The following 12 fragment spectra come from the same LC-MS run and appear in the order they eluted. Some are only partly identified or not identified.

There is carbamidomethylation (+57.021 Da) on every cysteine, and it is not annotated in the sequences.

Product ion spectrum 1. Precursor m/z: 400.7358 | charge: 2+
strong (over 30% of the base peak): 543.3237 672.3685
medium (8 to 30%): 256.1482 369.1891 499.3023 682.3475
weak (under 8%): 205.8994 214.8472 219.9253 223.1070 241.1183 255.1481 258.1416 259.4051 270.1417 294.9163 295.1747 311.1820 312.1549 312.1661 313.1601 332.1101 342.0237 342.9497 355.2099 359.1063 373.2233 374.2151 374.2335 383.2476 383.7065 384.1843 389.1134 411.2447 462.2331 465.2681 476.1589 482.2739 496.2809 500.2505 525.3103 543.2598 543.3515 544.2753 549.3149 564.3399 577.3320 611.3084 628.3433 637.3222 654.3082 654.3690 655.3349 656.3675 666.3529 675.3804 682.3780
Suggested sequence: none found

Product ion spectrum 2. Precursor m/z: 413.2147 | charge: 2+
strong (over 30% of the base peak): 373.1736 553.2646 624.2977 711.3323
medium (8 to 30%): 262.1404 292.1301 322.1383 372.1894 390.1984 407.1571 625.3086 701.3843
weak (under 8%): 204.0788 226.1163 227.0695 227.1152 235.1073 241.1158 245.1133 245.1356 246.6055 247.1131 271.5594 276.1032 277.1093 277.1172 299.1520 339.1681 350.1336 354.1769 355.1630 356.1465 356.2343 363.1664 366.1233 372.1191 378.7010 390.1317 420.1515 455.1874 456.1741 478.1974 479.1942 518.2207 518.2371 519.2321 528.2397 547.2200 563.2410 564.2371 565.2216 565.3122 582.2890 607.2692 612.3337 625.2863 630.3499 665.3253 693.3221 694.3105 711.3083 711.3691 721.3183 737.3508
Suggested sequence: no reliable match

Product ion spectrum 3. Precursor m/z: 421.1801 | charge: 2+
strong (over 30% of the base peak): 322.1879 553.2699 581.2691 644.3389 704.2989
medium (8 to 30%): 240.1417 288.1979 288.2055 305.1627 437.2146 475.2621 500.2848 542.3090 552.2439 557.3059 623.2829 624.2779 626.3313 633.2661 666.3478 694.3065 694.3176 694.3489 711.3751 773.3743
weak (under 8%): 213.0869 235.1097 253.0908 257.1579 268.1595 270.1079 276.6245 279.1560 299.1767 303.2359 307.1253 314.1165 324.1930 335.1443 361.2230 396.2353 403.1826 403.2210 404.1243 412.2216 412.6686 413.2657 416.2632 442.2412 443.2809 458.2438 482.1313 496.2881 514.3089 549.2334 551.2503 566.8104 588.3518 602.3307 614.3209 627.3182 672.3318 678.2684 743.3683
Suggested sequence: not identified

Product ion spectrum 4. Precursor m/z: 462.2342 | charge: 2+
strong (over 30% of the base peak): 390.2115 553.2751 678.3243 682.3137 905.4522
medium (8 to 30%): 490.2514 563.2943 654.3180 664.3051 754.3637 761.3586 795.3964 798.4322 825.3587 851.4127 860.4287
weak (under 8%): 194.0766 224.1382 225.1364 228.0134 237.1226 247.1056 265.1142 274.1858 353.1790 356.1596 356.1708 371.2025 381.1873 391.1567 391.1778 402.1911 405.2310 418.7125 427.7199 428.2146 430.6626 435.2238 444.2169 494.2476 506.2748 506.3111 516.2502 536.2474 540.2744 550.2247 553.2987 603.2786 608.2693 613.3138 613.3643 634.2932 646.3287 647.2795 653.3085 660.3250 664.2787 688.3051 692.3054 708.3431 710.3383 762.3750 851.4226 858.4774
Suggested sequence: QLEYSQR, 0.90
Elemental formula: C39H62N12O14 | Precursor error: +3.2 ppm | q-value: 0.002 | Stretches of unproven order: S5-R7
Explained peaks:
224.1382: b(2)-H2O+
353.1790: b(3)-H2O+
390.2115: y(3)+
516.2502: b(4)-H2O+
536.2474: y(4)-NH3+
553.2751: y(4)+
603.2786: b(5)-H2O+
664.3051: y(5)-H2O+
682.3137: y(5)+
795.3964: y(6)+
Probable co-eluting peptide: VM(ox)DGTMVR, 2+, precursor 462.72. Ions: y(2)+ 274.1858, y(3)+ 405.2310, y(4)+ 506.2748, y(5)+ 563.2943, y(6)+ 678.3243, y(7)+ 825.3587

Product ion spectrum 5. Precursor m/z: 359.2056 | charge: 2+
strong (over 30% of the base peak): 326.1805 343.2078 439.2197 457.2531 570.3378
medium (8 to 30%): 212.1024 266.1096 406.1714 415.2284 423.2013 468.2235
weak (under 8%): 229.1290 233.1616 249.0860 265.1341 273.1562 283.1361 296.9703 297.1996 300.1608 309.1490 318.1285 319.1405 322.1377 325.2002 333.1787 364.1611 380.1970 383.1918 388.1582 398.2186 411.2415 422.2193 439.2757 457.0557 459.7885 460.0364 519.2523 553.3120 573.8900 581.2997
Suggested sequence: no peptide assigned

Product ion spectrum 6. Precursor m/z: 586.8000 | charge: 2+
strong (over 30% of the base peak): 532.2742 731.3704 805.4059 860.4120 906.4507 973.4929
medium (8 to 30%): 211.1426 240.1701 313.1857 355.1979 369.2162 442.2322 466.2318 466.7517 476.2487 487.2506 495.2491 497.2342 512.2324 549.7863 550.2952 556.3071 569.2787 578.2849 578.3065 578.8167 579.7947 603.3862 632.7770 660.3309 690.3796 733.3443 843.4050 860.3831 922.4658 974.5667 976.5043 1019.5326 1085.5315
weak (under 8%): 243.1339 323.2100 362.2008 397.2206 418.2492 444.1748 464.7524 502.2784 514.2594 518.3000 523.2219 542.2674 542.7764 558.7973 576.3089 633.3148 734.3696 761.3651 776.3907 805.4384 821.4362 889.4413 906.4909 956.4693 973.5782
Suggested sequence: unidentified
Seems to contain ions of: GPLTDTINNTK, 2+, precursor 587.31. Ions: y(3)+ 362.2008, b(4)+ 369.2162, y(4)+ 476.2487, y(6)+ 690.3796, y(7)+ 805.4059, y(8)+ 906.4507, y(9)+ 1019.5326

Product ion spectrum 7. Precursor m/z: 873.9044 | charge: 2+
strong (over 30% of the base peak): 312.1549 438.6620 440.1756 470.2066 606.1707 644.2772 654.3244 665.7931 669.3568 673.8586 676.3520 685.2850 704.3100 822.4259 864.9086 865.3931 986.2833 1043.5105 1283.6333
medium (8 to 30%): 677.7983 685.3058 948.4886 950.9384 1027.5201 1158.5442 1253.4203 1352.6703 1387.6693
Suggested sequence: unassigned

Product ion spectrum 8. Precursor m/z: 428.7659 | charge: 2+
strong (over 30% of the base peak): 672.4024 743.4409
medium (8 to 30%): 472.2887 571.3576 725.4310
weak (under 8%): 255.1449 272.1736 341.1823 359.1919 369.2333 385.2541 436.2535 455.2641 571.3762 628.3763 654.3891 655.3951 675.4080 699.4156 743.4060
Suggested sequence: no peptide assigned

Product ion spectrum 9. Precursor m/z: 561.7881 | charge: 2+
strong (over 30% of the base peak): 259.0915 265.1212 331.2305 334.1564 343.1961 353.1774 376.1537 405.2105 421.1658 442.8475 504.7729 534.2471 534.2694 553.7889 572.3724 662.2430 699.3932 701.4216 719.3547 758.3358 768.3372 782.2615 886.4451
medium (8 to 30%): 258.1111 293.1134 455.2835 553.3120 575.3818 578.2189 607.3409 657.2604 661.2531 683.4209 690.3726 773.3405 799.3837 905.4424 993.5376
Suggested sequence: no reliable match

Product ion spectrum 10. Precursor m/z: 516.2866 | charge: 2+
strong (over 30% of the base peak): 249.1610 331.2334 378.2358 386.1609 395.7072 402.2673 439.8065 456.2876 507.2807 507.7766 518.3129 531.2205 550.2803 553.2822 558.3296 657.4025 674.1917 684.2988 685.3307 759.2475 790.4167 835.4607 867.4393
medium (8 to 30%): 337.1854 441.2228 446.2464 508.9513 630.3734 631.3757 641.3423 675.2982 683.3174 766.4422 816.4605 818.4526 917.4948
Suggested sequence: QLCLDAALK, 0.60 / something else, 0.40
Explained peaks:
331.2334: y(3)+
395.7072: y(7)++
402.2673: y(4)+
507.2807: p-H2O++
507.7766: p-NH3++
630.3734: y(6)+
683.3174: b(6)-H2O+
684.2988: b(6)-NH3+
790.4167: y(7)+
867.4393: b(8)-H2O+

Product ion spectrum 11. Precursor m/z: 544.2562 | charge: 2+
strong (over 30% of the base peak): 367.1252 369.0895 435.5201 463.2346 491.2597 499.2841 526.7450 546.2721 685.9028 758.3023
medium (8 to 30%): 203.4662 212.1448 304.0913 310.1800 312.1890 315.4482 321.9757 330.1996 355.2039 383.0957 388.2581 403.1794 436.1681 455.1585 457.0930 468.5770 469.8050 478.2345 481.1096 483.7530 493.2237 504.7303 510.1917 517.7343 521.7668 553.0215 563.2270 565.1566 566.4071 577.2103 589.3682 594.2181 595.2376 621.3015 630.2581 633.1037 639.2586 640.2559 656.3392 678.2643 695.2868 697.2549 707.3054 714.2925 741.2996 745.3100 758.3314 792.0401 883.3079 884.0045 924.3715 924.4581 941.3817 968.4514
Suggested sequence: NPDGSWTPLT, 0.25 / something else, 0.75
Explained peaks:
312.1890: y(3)-H2O+
330.1996: y(3)+
367.1252: b(4)-NH3+
639.2586: b(6)-H2O+
758.3023: b(7)+
968.4514: b(9)+

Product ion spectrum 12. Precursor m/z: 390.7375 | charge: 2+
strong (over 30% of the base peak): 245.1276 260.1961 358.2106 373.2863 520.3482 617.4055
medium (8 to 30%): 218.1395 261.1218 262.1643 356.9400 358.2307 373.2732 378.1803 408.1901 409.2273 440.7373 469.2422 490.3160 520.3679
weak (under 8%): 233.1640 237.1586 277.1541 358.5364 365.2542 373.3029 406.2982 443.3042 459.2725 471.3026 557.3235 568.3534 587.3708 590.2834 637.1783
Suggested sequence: none found

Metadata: The specimen is from Brucella abortus. Sample details: material: cell lysate; extract: Strep-tag affinity pull-down of MpcA (MagStrep XT beads). Digestion protease: trypsin. Spectrometer: timsTOF Pro.